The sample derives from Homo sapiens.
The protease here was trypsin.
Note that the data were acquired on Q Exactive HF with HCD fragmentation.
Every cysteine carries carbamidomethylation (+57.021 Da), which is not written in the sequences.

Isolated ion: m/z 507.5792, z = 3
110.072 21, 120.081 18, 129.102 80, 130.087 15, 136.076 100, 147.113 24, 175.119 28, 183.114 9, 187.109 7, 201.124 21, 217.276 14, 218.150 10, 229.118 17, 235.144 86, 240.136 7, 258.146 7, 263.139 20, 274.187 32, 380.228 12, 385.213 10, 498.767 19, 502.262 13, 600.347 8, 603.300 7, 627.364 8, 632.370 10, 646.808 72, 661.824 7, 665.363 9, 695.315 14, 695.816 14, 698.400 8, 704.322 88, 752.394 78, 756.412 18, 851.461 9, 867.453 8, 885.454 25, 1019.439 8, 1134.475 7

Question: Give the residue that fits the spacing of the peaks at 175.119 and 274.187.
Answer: The observed gap, 99.068, agrees with the residue mass of valine (V), 99.068.

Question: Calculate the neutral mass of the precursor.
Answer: 1519.716 Da [(m/z − 1.00728) × 3].

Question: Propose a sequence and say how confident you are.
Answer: IDSSDEDRISEVR
Confidence: 99%
Other possibilities: none

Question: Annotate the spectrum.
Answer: y12++ 704.322 | y11++ 646.808 | y2 274.187 | y1 175.119 | a2 201.124 | b2 229.118 | y12-H2O++ isotope 695.816 | y12-H2O++ 695.315 | y8++ 502.262 | y6++ 380.228

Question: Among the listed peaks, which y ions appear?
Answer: y1, y2, y6, y8, y11 and y12.

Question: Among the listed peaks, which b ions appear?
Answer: b2.

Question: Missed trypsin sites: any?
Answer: The peptide has 1, after R8.